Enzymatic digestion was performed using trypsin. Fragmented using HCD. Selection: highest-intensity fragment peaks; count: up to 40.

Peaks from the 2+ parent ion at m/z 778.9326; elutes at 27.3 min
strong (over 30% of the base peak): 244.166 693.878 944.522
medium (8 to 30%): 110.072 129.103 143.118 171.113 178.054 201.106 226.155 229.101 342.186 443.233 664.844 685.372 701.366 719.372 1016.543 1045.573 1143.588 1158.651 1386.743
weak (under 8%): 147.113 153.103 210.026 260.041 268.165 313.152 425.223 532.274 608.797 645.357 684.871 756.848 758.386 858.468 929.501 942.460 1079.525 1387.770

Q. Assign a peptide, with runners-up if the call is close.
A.
1. AVPMLTPKPYSQPK | secure

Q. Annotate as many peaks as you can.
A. y1-H2O 129.103 | a2 143.118 | y1 147.113 | b2-H2O 153.103 | b2 171.113 | int PM-CO 201.106 | y2-H2O 226.155 | int PM 229.101 | y2 244.166 | b3 268.165 | int SQP 313.152 | int PML 342.186 | int PMLT 443.233 | y11++ 645.357 | y12-H2O++ 684.871 | y12-NH3++ 685.372 | y12++ 693.878 | y6-H2O 701.366 | y6 719.372 | y8 944.522 | y9 1045.573 | y10 1158.651 | y12 1386.743